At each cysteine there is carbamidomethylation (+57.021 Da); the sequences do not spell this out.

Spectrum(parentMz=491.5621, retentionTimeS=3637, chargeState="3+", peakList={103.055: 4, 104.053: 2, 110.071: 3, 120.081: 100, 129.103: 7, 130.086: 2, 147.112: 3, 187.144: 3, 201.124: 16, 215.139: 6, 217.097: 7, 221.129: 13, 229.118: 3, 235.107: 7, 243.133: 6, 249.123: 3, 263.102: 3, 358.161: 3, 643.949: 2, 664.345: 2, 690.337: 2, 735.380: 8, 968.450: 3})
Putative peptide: FDLEFMDKDGQK
How sure: strong
Formula: C65H97N15O22S
Monoisotopic mass: 1471.6653 Da
Precursor error: -0.6 ppm
Backbone bonds with an ion: 4 of 11
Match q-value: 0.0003
Observed mass: 1471.664 Da
Peak assignments:
  104.053 imm. M
  120.081 imm. F
  129.103 y(1)-H2O
  130.086 y(1)-NH3
  147.112 y(1)
  201.124 int. DL-CO
  215.139 int. LE-CO
  229.118 int. DL
  235.107 a(2)
  243.133 int. LE
  263.102 b(2)
  358.161 int. DLE
  690.337 y(6)
  968.450 y(8)

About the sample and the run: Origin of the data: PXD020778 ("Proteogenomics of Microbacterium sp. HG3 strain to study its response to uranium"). Sample: Microbacterium sp. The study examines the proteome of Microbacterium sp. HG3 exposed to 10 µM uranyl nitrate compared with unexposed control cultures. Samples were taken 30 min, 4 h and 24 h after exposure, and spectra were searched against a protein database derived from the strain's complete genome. The proteins were cleaved with trypsin. The peptides were measured on Q Exactive HF.